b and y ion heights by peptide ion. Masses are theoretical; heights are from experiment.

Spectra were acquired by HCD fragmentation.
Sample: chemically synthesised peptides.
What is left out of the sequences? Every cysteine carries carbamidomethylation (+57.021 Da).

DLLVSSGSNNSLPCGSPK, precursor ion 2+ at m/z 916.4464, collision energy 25
147.113 1 y1
229.118 26 b2
244.166 15 y2
331.198 3 y3
342.202 65 b3
388.219 5 y4
441.271 22 b4
528.303 8 b5
548.250 2 y5
615.335 2 b6
645.302 100 y6
652.799 3 y13²⁺
672.356 2 b7
696.315 8 y14²⁺
745.849 14 y15²⁺
758.387 8 y7
759.388 3 b8
802.391 7 y16²⁺
845.419 9 y8
873.431 1 b9
959.461 8 y9
987.474 3 b10
1073.504 8 y10
1074.506 8 b11
1160.536 10 y11
1187.590 8 b12
1217.558 23 y12
1304.590 25 y13
1391.622 63 y14
1490.690 11 y15
1588.727 2 b16

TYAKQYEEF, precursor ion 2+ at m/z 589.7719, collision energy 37
166.086 100 y1
265.118 43 b2
295.129 5 y2
336.155 7 b3
464.250 4 b4
592.309 31 b5
755.372 10 b6
843.388 7 y6
884.415 8 b7
914.425 13 y7

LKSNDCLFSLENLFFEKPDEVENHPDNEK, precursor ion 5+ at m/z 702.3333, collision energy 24
147.113 6 y1
242.186 8 b2
359.663 12 b6²⁺
390.198 5 y3
416.205 11 b7²⁺
427.194 6 y7²⁺
443.261 3 b4
489.739 13 b8²⁺
517.574 3 y13³⁺
533.255 15 b9²⁺
558.288 7 b5
589.797 2 b10²⁺
602.278 11 y5
605.770 4 y10²⁺
609.611 20 y15³⁺
654.319 6 b11²⁺
658.634 55 y16³⁺
696.329 23 y17³⁺
711.340 6 b12²⁺
711.810 16 y12²⁺
718.319 32 b6
728.366 3 b18³⁺
734.343 46 y18³⁺
767.882 8 b13²⁺
775.858 6 y13²⁺
777.357 79 y19³⁺
815.052 52 y20³⁺
831.403 49 b7
840.379 6 y14²⁺
841.416 5 b14²⁺
844.063 100 y21³⁺
893.085 44 y22³⁺
913.913 10 y15²⁺
978.471 12 b8
979.472 6 b16²⁺
987.447 12 y16²⁺
1065.503 8 b9
1178.587 3 b10

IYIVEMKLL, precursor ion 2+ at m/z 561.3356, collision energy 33
132.102 37 y1
245.186 10 y2
277.155 100 b2
373.281 17 y3
390.239 15 b3
504.321 16 y4
633.364 22 y5
732.432 28 y6
845.516 27 y7
877.485 10 b7
990.569 9 b8

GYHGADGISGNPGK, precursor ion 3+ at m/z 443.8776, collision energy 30
147.113 2 y1
151.097 1 y3²⁺
204.134 3 y2
208.119 1 y4²⁺
221.092 1 b2
280.145 15 y6²⁺
301.187 48 y3
329.633 3 b7²⁺
336.687 1 y7²⁺
358.151 5 b3
386.175 1 b8²⁺
415.172 2 b4
415.230 8 y4
429.691 2 b9²⁺
472.251 23 y5
486.210 4 b5
515.223 1 b11²⁺
559.283 100 y6
601.237 6 b6
658.258 58 b7
672.367 1 y7
729.389 1 y8
771.342 9 b8
915.396 1 b10
1029.438 1 b11

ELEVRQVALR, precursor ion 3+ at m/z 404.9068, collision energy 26
144.605 1 y2²⁺
175.119 8 y1
180.124 1 y3²⁺
229.658 1 y4²⁺
243.134 2 b2
288.203 10 y2
293.687 1 y5²⁺
359.240 39 y3
371.738 55 y6²⁺
421.272 62 y7²⁺
458.309 10 y4
485.793 100 y8²⁺
542.335 10 y9²⁺
586.367 6 y5
755.405 1 b6

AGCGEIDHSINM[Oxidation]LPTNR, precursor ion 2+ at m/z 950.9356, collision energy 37
129.066 5 b2
175.119 23 y1
289.096 22 b3
289.162 10 y2
346.118 8 b4
390.210 7 y3
475.161 21 b5
487.262 100 y4
588.245 6 b6
599.803 6 y10²⁺
600.346 26 y5
657.317 2 y11²⁺
703.272 5 b7
747.382 5 y6
840.331 20 b8
861.425 12 y7
915.417 2 y16²⁺
927.362 18 b9
974.509 8 y8
1040.447 7 b10
1061.541 20 y9
1154.490 10 b11
1198.600 11 y10
1301.525 3 b12
1313.627 9 y11
1426.711 2 y12

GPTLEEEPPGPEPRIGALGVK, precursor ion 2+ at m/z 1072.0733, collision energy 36
147.113 8 y1
155.081 10 b2
246.181 2 y2
256.129 31 b3
303.203 7 y3
369.213 5 b4
416.287 4 y4
487.324 1 y5
498.256 7 b5
544.345 4 y6
568.843 2 y11²⁺
597.354 2 y12²⁺
627.298 6 b6
645.880 16 y13²⁺
657.429 2 y7
694.406 39 y14²⁺
756.341 3 b7
853.394 2 b8
910.583 46 y9
1136.679 8 y11
1193.700 17 y12
1290.753 35 y13
1387.806 100 y14
1516.848 7 y15
1645.891 7 y16
1774.933 4 y17

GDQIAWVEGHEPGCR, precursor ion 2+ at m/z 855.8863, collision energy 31
173.056 15 b2
175.119 17 y1
301.114 67 b3
414.198 24 b4
471.198 8 y8²⁺
485.235 21 b5
489.224 95 y4
520.733 11 y9²⁺
613.772 27 y10²⁺
618.266 20 y5
649.291 33 y11²⁺
671.315 11 b6
755.325 12 y6
812.347 63 y7
941.389 80 y8
1040.458 93 y9
1093.506 10 b10
1222.549 14 b11
1226.537 100 y10
1297.574 89 y11
1410.658 13 y12

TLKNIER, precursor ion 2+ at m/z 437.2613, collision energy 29
175.119 18 y1
215.139 12 b2
304.162 3 y2
330.195 51 y5²⁺
386.737 22 y6²⁺
417.246 10 y3
531.289 69 y4
659.383 100 y5
772.468 2 y6